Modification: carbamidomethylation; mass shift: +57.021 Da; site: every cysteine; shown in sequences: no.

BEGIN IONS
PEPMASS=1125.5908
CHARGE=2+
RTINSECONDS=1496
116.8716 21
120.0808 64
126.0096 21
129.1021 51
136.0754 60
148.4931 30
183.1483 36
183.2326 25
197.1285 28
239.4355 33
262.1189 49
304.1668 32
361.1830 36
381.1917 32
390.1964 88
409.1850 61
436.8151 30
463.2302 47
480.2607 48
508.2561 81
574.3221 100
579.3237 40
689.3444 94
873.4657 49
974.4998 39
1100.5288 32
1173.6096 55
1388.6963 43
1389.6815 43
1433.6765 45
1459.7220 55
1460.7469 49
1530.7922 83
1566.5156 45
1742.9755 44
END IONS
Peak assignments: 390.20 -> y3, 574.32 -> y5, 689.34 -> y6, 873.47 -> y8, 974.50 -> y9, 1173.61 -> y11, 1388.70 -> y13, 1459.72 -> y14, 1530.79 -> y15, 262.12 -> b3, 409.19 -> b4, 508.26 -> b5, 129.10 -> y1-H2O, 381.19 -> a4, 480.26 -> a5, 304.17 -> int. GFV, 120.08 -> Imm-F
Best candidate: GFGFVVIAASQAQTAIDALNEK
Assignment confidence: almost certain
Mods: none | Monoisotopic mass: 2249.1692 Da | Precursor mass error: -1.0 ppm | Bond coverage: 12 of 21 | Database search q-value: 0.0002 | Neutral mass: 2249.167 Da | Order not shown by the fragments: G1-G3, V6-I7, S10-Q11, A12-Q13, A15-I16, A18-L19, N20-K22

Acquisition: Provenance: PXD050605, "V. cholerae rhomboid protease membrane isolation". Species: Vibrio cholerae O1 biovar El Tor str. N16961. Recorded for this sample: strain: N16961; material: membrane fraction; fraction: gel band 10. Protein cleavage by trypsin. Instrument used: Orbitrap Fusion Lumos.